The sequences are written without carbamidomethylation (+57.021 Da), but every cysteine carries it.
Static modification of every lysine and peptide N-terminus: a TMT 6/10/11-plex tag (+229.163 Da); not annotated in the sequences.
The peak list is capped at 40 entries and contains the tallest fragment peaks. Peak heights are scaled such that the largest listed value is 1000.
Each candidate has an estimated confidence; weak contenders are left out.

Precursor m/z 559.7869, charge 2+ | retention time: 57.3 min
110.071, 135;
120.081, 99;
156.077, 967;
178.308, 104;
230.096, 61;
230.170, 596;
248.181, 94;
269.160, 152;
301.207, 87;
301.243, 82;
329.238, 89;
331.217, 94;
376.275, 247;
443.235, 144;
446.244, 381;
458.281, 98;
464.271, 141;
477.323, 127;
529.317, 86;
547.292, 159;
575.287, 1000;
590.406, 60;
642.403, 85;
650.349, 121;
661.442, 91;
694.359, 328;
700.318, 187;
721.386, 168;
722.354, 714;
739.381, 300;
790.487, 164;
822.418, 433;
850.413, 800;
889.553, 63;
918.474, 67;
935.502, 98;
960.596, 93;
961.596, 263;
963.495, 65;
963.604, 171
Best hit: TDEFQLH
Estimated confidence: 98%
Formula: C47[13C]4H76N11[15N]O16; Monoisotopic mass: 1117.5607 Da; Backbone bonds with an ion: 6 of 6; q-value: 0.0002; From protein: Non-selective voltage-gated ion channel VDAC1 (Vdac1, Q60932); Protein positions: 188-194; Specificity: one end was not made by the enzyme; Order not shown by the fragments: none
Peaks accounted for: 110.071 immonium H | 120.081 immonium F | 156.077 y1 | 230.170 cleaved tag | 269.160 y2 | 331.217 b1 | 446.244 b2 | 547.292 a3 | 575.287 b3 | 694.359 a4 | 722.354 b4 | 822.418 a5 | 850.413 b5 | 935.502 a6 | 963.495 b6

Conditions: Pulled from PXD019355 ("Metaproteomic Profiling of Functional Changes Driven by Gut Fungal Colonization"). The sample was obtained from Mus musculus. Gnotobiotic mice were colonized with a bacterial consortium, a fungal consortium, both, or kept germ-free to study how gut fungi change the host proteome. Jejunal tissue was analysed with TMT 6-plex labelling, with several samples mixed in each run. Jejunal tissue lysed by bead-beating, trypsin digested, TMT 6-plex labelled, C18 nanoLC 120 min gradient, Orbitrap Fusion Lumos with MS2 and MS3 (SPS) acquisition. Conditions of this sample: material: jejunal tissue. Protease: trypsin. Note that the data were acquired on Orbitrap Fusion Lumos with HCD fragmentation.